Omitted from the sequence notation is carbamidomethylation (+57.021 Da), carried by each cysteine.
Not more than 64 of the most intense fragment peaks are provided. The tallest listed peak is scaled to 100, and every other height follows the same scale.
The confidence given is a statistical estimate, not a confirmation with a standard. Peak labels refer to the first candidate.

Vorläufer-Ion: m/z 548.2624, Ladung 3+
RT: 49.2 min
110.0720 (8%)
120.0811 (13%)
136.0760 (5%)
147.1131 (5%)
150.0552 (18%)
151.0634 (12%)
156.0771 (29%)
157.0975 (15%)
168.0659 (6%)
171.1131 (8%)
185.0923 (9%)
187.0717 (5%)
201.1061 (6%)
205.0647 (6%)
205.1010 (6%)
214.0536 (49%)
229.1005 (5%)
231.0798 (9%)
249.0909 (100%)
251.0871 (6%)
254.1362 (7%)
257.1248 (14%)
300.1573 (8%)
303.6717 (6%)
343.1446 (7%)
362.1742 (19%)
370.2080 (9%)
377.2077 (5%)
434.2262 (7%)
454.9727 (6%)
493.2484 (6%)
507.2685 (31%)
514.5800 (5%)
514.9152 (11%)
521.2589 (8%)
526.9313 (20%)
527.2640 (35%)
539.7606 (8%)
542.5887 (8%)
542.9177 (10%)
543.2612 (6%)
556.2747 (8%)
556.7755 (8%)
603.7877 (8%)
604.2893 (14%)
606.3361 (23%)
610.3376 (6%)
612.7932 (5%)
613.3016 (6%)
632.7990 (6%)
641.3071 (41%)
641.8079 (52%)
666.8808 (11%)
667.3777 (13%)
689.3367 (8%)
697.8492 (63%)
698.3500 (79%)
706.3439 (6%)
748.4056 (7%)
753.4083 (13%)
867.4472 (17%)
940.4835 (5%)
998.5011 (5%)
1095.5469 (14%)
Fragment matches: y1 +H (156.0771) | y2 +T (257.1248) | y3 +L (370.2080) | y4 +H (507.2685) | y4²⁺ (254.1362) | y5 +V (606.3361) | y5²⁺ (303.6717) | y6 +F (753.4083) | y6²⁺ (377.2077) | y7 +N (867.4472) | y7²⁺ (434.2262) | y8 +M (998.5011) | y9 +P (1095.5469) | y10²⁺ +E (612.7932) | y11²⁺ +G (641.3071) | y12²⁺ +I (697.8492) | y13³⁺ +M[+15.9949] (514.5800) | b2 +TM[+15.9949] (249.0909) | b3 +I (362.1742) | y9-NH3²⁺ (539.7606) | y10-H2O²⁺ (603.7877) | y10-NH3²⁺ (604.2893) | y11-NH3²⁺ (632.7990) | y12-NH3²⁺ (689.3367) | b2-CH4SO (185.0923) | b2-H2O (231.0798) | p-CH4SO³⁺ (526.9313) | p-NH3³⁺ (542.5887) | int. IG (171.1131) | int. GE (187.0717) | int. PM-CO (201.1061) | int. PM (229.1005) | int. IGE (300.1573) | int. PMN (343.1446) | immonium H (110.0720) | immonium F (120.0811) | p-CH4SO³⁺+i (527.2640) | y11²⁺+i (641.8079) | y12²⁺+i (698.3500)
Match: TM[+15.9949]IGEPMNFVHLTH (0.99)
PTMs: oxidation on M2
Formula: C72H111N19O21S2
Precursor mass error: +0.6 ppm
Source protein: CDC42 small effector protein 1 (CDC42SE1, Q9NRR8)
Protein positions: 28-41
Order taken from the database: none

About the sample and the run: The origin of the sample is Homo sapiens. Acquired with HCD fragmentation.